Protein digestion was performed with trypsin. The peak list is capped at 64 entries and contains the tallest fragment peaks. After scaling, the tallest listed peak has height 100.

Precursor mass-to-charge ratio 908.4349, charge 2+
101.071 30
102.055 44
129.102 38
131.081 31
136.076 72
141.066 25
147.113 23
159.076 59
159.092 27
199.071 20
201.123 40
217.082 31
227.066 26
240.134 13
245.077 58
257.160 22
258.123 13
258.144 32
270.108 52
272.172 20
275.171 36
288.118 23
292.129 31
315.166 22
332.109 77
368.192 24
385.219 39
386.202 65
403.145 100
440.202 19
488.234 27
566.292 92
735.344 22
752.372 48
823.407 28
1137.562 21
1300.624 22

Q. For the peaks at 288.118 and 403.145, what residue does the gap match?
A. The gap equals 115.027 and corresponds to aspartate (D), which has a residue mass of 115.027.

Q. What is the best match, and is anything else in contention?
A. {"ASEDIYSNLAWYQQK": "high, 99%"}

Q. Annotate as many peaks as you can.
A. 147.113 = y1, 275.171 = y2, 566.292 = y4, 752.372 = y5, 823.407 = y6, 1137.562 = y9, 1300.624 = y10, 159.076 = b2, 288.118 = b3, 403.145 = b4, 129.102 = y1-H2O, 257.160 = y2-H2O, 258.144 = y2-NH3, 385.219 = y3-H2O, 386.202 = y3-NH3, 735.344 = y5-NH3, 141.066 = b2-H2O, 270.108 = b3-H2O, 131.081 = a2, 199.071 = internal-SE-H2O, 217.082 = internal-SE, 227.066 = internal-ED-H2O, 245.077 = internal-ED, 258.123 = internal-AW, 292.129 = internal-YQ, 315.166 = internal-SNL, 332.109 = internal-SED, 101.071 = Imm-Q, 102.055 = Imm-E, 136.076 = Imm-Y, 159.092 = Imm-W

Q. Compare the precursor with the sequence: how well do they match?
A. Against the calculated m/z of 908.4310, the error is +4.2 ppm.

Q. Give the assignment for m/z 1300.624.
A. The identity of the m/z 1300.624 peak is y10: the last 10 residues (YSNLAWYQQK), charge 1+.

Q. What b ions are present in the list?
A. b2, b3 and b4.

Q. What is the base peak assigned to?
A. For m/z 403.145, the assignment is b4: the first 4 residues (ASED), charge 1+.